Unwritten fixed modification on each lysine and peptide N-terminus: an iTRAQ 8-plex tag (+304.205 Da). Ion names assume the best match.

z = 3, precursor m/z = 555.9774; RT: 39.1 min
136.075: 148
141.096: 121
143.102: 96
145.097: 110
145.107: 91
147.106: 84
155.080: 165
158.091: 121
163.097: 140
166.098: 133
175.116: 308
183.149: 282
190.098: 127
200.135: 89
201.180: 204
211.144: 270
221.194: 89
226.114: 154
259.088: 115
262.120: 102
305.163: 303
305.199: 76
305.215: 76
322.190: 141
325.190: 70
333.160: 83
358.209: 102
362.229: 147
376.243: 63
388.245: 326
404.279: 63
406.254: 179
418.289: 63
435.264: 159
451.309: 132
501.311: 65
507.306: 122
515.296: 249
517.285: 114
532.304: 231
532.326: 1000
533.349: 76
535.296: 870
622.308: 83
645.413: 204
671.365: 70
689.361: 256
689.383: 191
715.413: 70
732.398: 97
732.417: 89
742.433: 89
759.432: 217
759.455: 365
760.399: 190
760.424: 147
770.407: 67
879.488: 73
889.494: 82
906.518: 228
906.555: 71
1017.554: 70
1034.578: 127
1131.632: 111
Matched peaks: 532.326 (y4) | 535.296 (b2) | 759.455 (y6) | 175.116 (y1) | 305.163 (y2-NH3) | 183.149 (int(LP-CO)) | 211.144 (int(LP)) | 515.296 (y4-NH3) | 906.518 (y7) | 645.413 (y5) | 689.383 (b4) | 406.254 (b1) | 155.080 (int(PG)) | 435.264 (y3) | 760.424 (b5) | 322.190 (y2) | 1034.578 (y9) | 507.306 (a2) | 158.091 (y1-NH3) | 517.285 (b2-H2O) | 1131.632 (y10) | 262.120 (int(FN)) | 732.417 (a5) | 742.433 (y6-NH3) | 889.494 (y7-NH3) | 305.215 (intact tag) | 325.190 (int(NLP)) | 671.365 (b4-H2O) | 1017.554 (y9-NH3)
Candidate: TEPGAFNLPIFR (99%)
PTMs: only the fixed ones | Theoretical neutral mass: 1664.9193 Da | Matched intensity: 60% | Bonds covered: 11 of 11 | Species: Thermococcus eurythermalis | Observed mass: 1664.910 Da | Residues the ladder does not order: none

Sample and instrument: The sample under study is from Thermococcus eurythermalis. Quantitative proteomics of the hyperthermophilic, piezophilic archaeon Thermococcus eurythermalis A501 under extreme stresses, here high hydrostatic pressure. Cells grown at 40 MPa (at 85°C and 95°C) were compared with the optimal condition (85°C, pH 7, 2.3% NaCl, 10 MPa), using quadruplicate cultures and 8-plex iTRAQ labelling. Sample conditions: strain: A501; material: cells; medium: Thermococcales rich medium; genome: CP008887-CP008888. Proteins were subjected to digestion with trypsin. Instrument for these spectra: TripleTOF 5600.